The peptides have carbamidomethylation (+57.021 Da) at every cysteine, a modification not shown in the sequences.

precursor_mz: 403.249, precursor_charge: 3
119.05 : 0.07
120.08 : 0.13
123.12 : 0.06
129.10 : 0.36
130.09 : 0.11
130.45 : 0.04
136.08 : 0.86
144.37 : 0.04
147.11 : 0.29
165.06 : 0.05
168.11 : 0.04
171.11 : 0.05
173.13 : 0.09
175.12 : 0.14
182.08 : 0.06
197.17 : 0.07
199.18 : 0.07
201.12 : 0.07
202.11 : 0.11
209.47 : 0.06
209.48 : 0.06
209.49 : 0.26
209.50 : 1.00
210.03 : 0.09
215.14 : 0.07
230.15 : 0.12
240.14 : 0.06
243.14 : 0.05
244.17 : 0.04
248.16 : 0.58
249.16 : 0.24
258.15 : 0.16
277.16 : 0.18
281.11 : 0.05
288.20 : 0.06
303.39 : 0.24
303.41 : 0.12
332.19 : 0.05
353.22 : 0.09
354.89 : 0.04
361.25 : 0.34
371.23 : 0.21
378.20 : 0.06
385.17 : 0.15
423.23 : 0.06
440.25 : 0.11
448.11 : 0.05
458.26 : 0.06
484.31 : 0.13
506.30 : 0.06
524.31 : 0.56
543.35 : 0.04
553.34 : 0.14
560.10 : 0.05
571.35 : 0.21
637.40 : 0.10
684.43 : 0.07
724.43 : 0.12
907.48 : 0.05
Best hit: KEILSLYLTK
Assignment confidence: 99%
Modified residues: none
Monoisotopic mass: 1206.7224 Da
Intensity explained: 61%
Bonds covered: 8 of 9
Precursor neutral mass: 1206.725 Da
Peak labels:
y1-H2O	129.10
y1-NH3	130.09
Y immonium	136.08
y1	147.11
int(LS-CO)	173.13
int(LS)	201.12
int(LT)	215.14
a2	230.15
b2-H2O	240.14
int(EI)	243.14
y2	248.16
int(LY-CO)	249.16
b2	258.15
int(LY)	277.16
b3-H2O	353.22
y3	361.25
b3	371.23
int(YLT)	378.20
b4	484.31
y4-H2O	506.30
y4	524.31
a5	543.35
b5-H2O	553.34
b5	571.35
y5	637.40
b6	684.43
y6	724.43

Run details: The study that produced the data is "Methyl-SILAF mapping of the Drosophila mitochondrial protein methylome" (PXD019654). Taxon: Drosophila melanogaster. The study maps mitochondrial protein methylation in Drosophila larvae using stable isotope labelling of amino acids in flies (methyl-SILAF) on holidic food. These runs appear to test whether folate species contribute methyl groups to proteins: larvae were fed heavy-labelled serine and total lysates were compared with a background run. Digested with trypsin. Fragmentation was carried out by HCD.